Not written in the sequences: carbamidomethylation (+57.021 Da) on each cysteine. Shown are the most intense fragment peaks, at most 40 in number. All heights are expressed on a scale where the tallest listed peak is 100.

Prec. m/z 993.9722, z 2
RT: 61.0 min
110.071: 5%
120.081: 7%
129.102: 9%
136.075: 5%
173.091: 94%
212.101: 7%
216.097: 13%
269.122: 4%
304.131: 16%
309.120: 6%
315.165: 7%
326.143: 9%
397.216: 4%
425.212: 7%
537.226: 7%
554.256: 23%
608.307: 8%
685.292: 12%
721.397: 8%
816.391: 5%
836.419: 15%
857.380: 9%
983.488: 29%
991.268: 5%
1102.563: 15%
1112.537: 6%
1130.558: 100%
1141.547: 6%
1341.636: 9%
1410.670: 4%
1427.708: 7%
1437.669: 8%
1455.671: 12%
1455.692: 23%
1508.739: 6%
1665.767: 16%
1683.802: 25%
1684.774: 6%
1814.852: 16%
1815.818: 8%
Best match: SQVVGHLDFFPNGGVEMPG
P(correct): 0.99
PTMs: none
Calculated monoisotopic mass: 1985.9305 Da
Error: -0.4 ppm
Matched intensity: 78%
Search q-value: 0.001
Protein match: Pancreatic triacylglycerol lipase (PNLIP, P16233)
Residues: 235-253
Protein's organism: Homo sapiens
Measured neutral mass: 1985.930 Da
Order not shown by the fragments: S1-Q2, V4-H6, P11-G14, V15-E16, P18-G19
What each peak is: 110.07 (immonium H), 120.08 (immonium F), 173.09 (y2), 212.10 (int PN), 216.10 (b2), 269.12 (int PNG), 304.13 (y3), 315.17 (b3), 326.14 (int PNGG), 425.21 (int PNGGV), 554.26 (int PNGGVE), 608.31 (b6), 721.40 (b7), 836.42 (b8), 857.38 (y9), 983.49 (b9), 1102.56 (a10), 1112.54 (b10-18), 1130.56 (b10), 1427.71 (a14), 1455.69 (b14), 1683.80 (b16), 1814.85 (b17)

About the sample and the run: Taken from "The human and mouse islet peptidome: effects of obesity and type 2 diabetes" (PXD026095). Organisms in this study: Homo sapiens and Mus musculus. No protease was used to prepare these peptides. Tandem mass spectra were obtained on Q Exactive.